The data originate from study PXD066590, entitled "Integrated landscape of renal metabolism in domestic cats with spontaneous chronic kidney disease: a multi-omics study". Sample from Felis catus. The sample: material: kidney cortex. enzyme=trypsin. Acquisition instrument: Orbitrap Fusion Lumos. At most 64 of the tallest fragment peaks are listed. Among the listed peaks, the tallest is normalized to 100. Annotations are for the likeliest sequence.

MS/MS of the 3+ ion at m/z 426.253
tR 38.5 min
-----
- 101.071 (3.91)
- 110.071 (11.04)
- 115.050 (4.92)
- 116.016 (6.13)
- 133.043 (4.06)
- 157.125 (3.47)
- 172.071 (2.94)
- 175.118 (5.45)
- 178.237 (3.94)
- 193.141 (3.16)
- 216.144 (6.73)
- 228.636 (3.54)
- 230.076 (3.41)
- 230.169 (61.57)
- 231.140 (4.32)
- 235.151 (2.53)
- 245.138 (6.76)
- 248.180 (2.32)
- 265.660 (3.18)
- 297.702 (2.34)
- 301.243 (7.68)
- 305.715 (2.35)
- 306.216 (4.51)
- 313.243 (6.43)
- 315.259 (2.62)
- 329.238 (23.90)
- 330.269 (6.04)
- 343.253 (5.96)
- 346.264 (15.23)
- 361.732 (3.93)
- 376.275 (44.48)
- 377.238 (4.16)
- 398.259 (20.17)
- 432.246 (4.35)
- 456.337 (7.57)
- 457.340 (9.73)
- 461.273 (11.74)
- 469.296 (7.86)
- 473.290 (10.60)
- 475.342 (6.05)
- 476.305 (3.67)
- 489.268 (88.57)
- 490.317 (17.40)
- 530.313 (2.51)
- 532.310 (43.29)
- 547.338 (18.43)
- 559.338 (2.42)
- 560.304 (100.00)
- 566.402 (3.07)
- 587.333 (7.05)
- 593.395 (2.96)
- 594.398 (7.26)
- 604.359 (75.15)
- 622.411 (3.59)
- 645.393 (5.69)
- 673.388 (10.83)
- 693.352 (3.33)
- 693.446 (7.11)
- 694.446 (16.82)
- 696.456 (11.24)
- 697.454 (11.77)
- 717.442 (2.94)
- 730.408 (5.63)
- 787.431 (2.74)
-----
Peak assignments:
y1	376.275
y2	490.317
y3	547.338
y4	604.359
y5	717.442
b1	329.238
b2	489.268
b3	560.304
b4	673.388
b5	730.408
b6	787.431
y2-17	473.290
y3-17	530.313
y3-17(2+)	265.660
y4-17	587.333
a1	301.243
a2	461.273
a3	532.310
a4	645.393
internal GG	115.050
internal GN	172.071
C(cam) immonium	133.043
intact tag	230.169
Match: [TMT6plex]-VC[Carbamidomethyl]ALGGNK[TMT6plex]
Reliability: confident, 99%
Modifications: a TMT 6/10/11-plex tag on the N-terminus, carbamidomethylation on C2 and a TMT 6/10/11-plex tag on K8; Calculated mass: 1275.7375 Da; Share of listed intensity explained: 69%; Bond coverage: 7 of 7; Source protein: WD repeat domain 1 (WDR1, A0ABI7ZXA9); Residues: 224-231